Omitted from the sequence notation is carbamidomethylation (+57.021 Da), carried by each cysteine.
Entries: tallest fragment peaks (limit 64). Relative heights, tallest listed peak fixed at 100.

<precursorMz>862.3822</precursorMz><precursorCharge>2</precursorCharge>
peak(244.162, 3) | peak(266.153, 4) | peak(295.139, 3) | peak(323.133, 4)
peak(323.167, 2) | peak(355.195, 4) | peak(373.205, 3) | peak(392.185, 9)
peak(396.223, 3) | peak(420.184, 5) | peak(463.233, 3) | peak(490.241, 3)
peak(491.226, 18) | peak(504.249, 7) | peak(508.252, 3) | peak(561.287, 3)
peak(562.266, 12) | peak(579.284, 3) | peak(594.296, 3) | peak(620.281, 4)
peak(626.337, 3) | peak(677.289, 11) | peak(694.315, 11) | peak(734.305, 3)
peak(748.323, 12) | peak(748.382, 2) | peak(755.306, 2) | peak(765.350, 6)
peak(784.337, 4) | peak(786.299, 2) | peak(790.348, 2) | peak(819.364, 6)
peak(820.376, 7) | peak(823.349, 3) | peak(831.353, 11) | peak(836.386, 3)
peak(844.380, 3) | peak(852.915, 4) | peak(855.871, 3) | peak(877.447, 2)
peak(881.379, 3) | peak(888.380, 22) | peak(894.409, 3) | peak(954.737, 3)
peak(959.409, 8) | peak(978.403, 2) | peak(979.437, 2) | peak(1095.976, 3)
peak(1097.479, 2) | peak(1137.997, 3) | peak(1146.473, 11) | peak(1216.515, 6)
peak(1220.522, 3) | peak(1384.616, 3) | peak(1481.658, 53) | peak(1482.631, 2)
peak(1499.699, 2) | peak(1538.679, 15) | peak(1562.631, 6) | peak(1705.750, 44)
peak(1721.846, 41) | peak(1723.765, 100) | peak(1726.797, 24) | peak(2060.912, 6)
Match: QGGPPAADAAGPDDMEPK
How sure: 99%
Other possibilities: none close
Mods: none
Precursor error: -1.2 ppm
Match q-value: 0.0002
Measured neutral mass: 1722.750 Da
Fragment annotation: {"y2+": 244.162, "b4-NH3+": 323.133, "y3-H2O+": 355.195, "y3+": 373.205, "b5-NH3+": 420.184, "b6-H2O+": 490.241, "b6-NH3+": 491.226, "y4+": 504.249, "b6+": 508.252, "b7-H2O+": 561.287, "b7-NH3+": 562.266, "b7+": 579.284, "b8-NH3+": 677.289, "b8+": 694.315, "y6+": 734.305, "b9-NH3+": 748.323, "b9+": 765.350, "b10-NH3+": 819.364, "y7+": 831.353, "b10+": 836.386, "y8+": 888.380, "y9+": 959.409, "y12+": 1216.515, "b14+": 1220.522, "y14+": 1384.616, "y15+": 1481.658, "y16+": 1538.679, "parent+": 1723.765}

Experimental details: Organism of origin: Homo sapiens. The proteins had been digested by trypsin. MS used: timsTOF Pro. Multiply charged fragments may be listed at their singly charged m/z, since the data were charge-deconvoluted.